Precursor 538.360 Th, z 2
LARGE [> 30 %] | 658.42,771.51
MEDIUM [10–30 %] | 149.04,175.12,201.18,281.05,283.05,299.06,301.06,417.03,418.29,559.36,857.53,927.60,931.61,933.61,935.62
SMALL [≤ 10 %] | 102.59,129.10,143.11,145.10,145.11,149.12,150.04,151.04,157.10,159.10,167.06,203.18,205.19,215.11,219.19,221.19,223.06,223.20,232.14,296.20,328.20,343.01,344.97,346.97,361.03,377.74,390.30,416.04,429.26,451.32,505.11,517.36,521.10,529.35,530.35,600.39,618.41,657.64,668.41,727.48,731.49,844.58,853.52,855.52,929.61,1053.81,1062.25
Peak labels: 175.12 is y1 +R, 232.14 is y2 +G, 559.36 is y5 +TLL, 658.42 is y6 +V, 418.29 is b1 +(itraq8)-L, 517.36 is b2 +V, 618.41 is b3 +T, 731.49 is b4 +L, 844.58 is b5 +L, 215.11 is y2-NH3, 328.20 is y3-NH3, 600.39 is b3-H2O, 390.30 is a1, 529.35 is prec-H2O^2
Ranking:
- (itraq8)-LVTLLGR (high)
PTMs: an iTRAQ 8-plex tag on the N-terminus
Elemental formula: C42[13C]7H90N13[15N]O12
Matched intensity: 23%
Backbone bonds with an ion: 6 of 6
Observed mass: 1074.705 Da

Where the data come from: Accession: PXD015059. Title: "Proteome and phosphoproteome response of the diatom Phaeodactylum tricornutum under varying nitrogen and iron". Sample organism: Phaeodactylum tricornutum. Sample conditions: material: cells; fraction: fraction 2. Mass spectrometer: LTQ Orbitrap Velos.